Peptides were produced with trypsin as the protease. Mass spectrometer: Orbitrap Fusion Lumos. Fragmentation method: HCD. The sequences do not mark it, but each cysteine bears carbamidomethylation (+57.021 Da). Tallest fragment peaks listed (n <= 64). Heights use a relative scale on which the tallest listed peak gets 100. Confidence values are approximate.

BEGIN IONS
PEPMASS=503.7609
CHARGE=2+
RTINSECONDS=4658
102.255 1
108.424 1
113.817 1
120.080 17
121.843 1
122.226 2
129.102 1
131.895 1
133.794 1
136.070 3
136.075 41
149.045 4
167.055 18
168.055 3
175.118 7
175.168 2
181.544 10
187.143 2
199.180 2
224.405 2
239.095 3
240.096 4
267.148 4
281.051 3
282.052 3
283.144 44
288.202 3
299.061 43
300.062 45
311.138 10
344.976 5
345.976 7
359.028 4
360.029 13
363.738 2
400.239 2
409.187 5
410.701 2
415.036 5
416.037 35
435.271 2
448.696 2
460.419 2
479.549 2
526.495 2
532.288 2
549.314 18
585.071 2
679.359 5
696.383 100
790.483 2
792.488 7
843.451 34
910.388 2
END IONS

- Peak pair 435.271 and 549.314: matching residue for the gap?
  The peaks are 114.043 apart, matching asparagine (N) with residue mass 114.043.

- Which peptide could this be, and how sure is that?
  YFFNFLR
Probability correct: 0.99
Other contenders: none in contention

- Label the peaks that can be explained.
  120.080 is immonium F | 136.075 is immonium Y | 175.118 is y1+ | 283.144 is a2+ | 288.202 is y2+ | 311.138 is b2+ | 409.187 is FFN internal | 435.271 is y3+ | 532.288 is y4-NH3+ | 549.314 is y4+ | 679.359 is y5-NH3+ | 696.383 is y5+ | 843.451 is y6+

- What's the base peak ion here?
  It is y5+ at m/z 696.383: the last 5 residues (FNFLR), charge 1+.